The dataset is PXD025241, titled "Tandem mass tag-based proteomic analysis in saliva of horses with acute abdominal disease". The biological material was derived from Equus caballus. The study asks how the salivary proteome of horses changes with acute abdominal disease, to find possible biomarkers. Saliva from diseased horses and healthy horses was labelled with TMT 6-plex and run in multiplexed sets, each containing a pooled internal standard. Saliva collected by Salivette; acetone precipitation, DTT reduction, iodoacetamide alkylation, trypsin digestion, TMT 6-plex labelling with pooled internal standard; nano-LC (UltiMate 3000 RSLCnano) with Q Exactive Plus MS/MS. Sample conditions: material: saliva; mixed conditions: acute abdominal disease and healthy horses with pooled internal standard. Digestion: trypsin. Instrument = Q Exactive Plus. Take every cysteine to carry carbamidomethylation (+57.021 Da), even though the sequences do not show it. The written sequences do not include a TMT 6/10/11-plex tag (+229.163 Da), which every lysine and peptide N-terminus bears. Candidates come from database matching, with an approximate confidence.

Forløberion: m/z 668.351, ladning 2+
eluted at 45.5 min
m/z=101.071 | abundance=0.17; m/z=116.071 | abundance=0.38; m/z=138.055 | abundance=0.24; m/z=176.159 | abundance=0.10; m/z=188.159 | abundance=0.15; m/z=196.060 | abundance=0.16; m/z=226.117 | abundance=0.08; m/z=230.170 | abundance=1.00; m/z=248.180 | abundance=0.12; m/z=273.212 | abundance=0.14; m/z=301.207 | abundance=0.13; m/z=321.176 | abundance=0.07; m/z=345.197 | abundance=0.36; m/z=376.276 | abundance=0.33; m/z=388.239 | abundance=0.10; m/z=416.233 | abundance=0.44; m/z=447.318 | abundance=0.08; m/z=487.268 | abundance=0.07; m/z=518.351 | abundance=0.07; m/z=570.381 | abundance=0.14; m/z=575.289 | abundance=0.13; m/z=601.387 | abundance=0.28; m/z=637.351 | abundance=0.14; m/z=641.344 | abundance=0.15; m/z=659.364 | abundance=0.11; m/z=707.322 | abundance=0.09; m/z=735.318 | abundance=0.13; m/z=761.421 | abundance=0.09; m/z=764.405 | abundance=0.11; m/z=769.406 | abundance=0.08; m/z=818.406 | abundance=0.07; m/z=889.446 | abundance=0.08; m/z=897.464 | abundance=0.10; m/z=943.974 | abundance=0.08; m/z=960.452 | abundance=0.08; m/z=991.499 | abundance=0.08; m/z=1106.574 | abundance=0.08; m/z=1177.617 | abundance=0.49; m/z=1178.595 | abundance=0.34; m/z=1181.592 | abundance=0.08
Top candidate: DTECPGAK, very high, 99%
Chemical formula: C50[13C]8H96N12[15N]2O19S; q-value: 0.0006; Protein match: Peptidase inhibitor 3 (PI3, F6ZRN7); Organism: Equus caballus; Precursor neutral mass: 1334.687 Da; Order not shown by the fragments: T2-E3, P5-G6
Peak labels:
m/z=101.071 | abundance=0.17 | annotation=unknown; m/z=116.071 | abundance=0.38 | annotation=unknown; m/z=138.055 | abundance=0.24 | annotation=unknown; m/z=176.159 | abundance=0.10 | annotation=unknown; m/z=188.159 | abundance=0.15 | annotation=unknown; m/z=196.060 | abundance=0.16 | annotation=unknown; m/z=226.117 | abundance=0.08 | annotation=PGA internal; m/z=230.170 | abundance=1.00 | annotation=whole tag; m/z=248.180 | abundance=0.12 | annotation=unknown; m/z=273.212 | abundance=0.14 | annotation=unknown; m/z=301.207 | abundance=0.13 | annotation=unknown; m/z=321.176 | abundance=0.07 | annotation=unknown; m/z=345.197 | abundance=0.36 | annotation=b1; m/z=376.276 | abundance=0.33 | annotation=y1; m/z=388.239 | abundance=0.10 | annotation=unknown; m/z=416.233 | abundance=0.44 | annotation=unknown; m/z=447.318 | abundance=0.08 | annotation=y2; m/z=487.268 | abundance=0.07 | annotation=unknown; m/z=518.351 | abundance=0.07 | annotation=unknown; m/z=570.381 | abundance=0.14 | annotation=unknown; m/z=575.289 | abundance=0.13 | annotation=b3; m/z=601.387 | abundance=0.28 | annotation=y4; m/z=637.351 | abundance=0.14 | annotation=unknown; m/z=641.344 | abundance=0.15 | annotation=unknown; m/z=659.364 | abundance=0.11 | annotation=unknown; m/z=707.322 | abundance=0.09 | annotation=a4; m/z=735.318 | abundance=0.13 | annotation=b4; m/z=761.421 | abundance=0.09 | annotation=y5; m/z=764.405 | abundance=0.11 | annotation=unknown; m/z=769.406 | abundance=0.08 | annotation=unknown; m/z=818.406 | abundance=0.07 | annotation=unknown; m/z=889.446 | abundance=0.08 | annotation=unknown; m/z=897.464 | abundance=0.10 | annotation=unknown; m/z=943.974 | abundance=0.08 | annotation=unknown; m/z=960.452 | abundance=0.08 | annotation=unknown; m/z=991.499 | abundance=0.08 | annotation=y7; m/z=1106.574 | abundance=0.08 | annotation=unknown; m/z=1177.617 | abundance=0.49 | annotation=unknown; m/z=1178.595 | abundance=0.34 | annotation=unknown; m/z=1181.592 | abundance=0.08 | annotation=unknown